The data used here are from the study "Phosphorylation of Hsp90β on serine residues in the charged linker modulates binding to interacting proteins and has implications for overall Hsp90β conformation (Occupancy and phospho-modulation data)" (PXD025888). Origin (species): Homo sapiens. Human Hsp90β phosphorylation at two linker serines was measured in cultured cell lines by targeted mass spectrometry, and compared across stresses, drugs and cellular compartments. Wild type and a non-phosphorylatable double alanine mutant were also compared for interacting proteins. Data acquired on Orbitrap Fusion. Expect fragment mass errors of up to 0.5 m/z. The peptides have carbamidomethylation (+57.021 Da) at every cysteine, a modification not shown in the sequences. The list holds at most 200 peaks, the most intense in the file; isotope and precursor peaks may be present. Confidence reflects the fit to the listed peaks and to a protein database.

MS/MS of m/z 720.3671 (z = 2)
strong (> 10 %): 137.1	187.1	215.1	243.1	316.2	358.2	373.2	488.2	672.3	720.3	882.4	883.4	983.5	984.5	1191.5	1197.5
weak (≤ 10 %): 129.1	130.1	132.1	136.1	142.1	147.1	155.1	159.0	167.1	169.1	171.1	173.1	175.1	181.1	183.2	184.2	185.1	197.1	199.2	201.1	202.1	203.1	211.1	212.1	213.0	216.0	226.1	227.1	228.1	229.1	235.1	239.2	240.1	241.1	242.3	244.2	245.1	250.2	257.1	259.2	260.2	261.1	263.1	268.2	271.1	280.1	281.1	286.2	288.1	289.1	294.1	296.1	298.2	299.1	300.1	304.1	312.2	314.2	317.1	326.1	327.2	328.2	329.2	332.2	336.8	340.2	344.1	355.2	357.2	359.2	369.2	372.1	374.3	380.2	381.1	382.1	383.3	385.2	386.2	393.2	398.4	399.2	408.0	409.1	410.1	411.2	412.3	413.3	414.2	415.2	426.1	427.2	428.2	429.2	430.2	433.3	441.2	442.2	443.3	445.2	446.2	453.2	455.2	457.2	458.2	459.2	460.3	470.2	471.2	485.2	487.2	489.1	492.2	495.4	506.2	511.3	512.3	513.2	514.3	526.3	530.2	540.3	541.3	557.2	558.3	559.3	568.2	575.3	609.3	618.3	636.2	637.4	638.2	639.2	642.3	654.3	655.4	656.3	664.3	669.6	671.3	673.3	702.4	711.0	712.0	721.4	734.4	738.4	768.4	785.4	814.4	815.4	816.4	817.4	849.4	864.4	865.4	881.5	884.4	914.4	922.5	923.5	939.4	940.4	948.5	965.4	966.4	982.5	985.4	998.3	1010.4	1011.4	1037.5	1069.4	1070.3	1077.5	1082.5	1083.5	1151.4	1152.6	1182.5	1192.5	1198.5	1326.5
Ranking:
- IEDVTPIPSDSTR(+10) | high
Precursor error: +1.2 ppm
Intensity explained: 49%
Bonds covered: 11 of 12
Source protein: Small ribosomal subunit protein uS11 (RPS14, P62263)
Organism: Homo sapiens
Neutral mass: 1438.720 Da
Residues the ladder does not order: I1-E2
Interpreted peaks: 882.4 = y8; 373.2 = y3; 672.3 = y6; 883.4 = y8+i; 358.2 = b3; 983.5 = y9; 215.1 = a2; 243.1 = b2; 984.5 = y9+i; 1197.5 = y11; 488.2 = y4; 185.1 = y1; 673.3 = y6+i; 359.2 = b3+i; 1198.5 = y11+i; 654.3 = y6-H2O; 429.2 = a4; 864.4 = y8-H2O; 1082.5 = y10; 470.2 = y4-H2O; 374.3 = y3+i; 457.2 = b4; 540.3 = b5-H2O; 286.2 = y2; 785.4 = y7; 965.4 = y9-H2O; 637.4 = b6-H2O; 575.3 = y5; 1083.5 = y10+i; 355.2 = y3-H2O; 489.1 = y4+i; 268.2 = y2-H2O; 966.4 = y9-H2O+i; 458.2 = b4+i; 541.3 = b5-H2O+i; 638.2 = b6-H2O+i